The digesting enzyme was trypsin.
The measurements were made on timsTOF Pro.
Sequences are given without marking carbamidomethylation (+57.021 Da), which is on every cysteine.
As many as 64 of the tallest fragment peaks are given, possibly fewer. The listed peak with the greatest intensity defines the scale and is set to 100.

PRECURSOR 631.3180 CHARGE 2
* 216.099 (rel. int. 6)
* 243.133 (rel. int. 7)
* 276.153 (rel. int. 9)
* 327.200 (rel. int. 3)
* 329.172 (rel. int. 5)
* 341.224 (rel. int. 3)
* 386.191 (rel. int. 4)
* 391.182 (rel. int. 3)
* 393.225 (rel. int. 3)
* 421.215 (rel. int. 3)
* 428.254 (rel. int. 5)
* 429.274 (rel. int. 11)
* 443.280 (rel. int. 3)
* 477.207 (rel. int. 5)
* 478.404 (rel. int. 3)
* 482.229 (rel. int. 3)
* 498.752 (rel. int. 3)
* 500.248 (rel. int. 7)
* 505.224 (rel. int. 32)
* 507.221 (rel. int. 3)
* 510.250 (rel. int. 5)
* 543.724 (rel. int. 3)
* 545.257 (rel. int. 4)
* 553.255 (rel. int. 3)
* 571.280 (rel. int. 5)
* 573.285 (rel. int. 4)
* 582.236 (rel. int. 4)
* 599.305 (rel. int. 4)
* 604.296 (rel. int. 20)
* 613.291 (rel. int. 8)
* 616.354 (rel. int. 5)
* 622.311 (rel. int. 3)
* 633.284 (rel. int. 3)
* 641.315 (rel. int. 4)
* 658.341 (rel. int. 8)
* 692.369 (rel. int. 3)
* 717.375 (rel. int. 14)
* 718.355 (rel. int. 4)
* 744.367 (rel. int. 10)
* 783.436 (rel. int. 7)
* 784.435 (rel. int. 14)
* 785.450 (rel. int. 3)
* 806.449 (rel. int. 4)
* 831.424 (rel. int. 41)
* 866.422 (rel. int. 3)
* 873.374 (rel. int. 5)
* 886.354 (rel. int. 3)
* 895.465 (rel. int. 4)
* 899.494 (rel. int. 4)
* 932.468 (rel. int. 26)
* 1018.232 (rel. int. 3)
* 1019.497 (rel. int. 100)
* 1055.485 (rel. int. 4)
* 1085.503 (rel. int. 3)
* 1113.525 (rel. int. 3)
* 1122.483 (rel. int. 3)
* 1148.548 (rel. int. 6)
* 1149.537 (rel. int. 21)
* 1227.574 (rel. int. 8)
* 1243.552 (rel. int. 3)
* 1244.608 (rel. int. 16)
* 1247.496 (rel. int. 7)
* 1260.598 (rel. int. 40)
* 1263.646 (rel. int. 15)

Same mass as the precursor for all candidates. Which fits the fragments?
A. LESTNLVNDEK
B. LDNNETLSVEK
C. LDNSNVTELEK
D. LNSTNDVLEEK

A.

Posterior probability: 99%
Marked peaks: 276.153 y2, 391.182 y3, 505.224 y4, 604.296 y5, 717.375 y6, 831.424 y7, 932.468 y8, 1019.497 y9, 510.250 y9^2, 1148.548 y10, 243.133 b2, 545.257 b5, 658.341 b6, 641.315 b6-NH3, 622.311 p-H2O^2, 216.099 int TN, 327.200 int NLV